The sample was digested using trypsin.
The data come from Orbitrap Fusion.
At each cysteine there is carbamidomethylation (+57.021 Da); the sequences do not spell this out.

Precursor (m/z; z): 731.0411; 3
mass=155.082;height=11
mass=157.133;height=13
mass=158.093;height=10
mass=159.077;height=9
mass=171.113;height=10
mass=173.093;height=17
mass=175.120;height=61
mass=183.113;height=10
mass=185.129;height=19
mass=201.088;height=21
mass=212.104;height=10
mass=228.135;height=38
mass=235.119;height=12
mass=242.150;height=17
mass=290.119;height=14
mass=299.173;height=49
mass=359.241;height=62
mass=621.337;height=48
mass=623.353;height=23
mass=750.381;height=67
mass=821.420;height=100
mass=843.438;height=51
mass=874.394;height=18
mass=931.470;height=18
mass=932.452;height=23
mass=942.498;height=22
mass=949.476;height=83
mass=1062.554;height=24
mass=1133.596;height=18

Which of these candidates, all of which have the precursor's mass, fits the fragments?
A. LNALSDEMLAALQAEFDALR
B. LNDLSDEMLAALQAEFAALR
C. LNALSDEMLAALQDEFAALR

Final answer: A, LNALSDEMLAALQAEFDALR.

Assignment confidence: high, 99%
Ion assignments: internal-AL-28 157.133, y1-17 158.093, internal-AE-28 173.093, y1 175.120, internal-AL 185.129, internal-AE 201.088, b2 228.135, internal-LQ 242.150, b3 299.173, y3 359.241, y5 621.337, y6 750.381, y7 821.420, b8 874.394, y8-18 931.470, y8-17 932.452, y8 949.476, y9 1062.554, y10 1133.596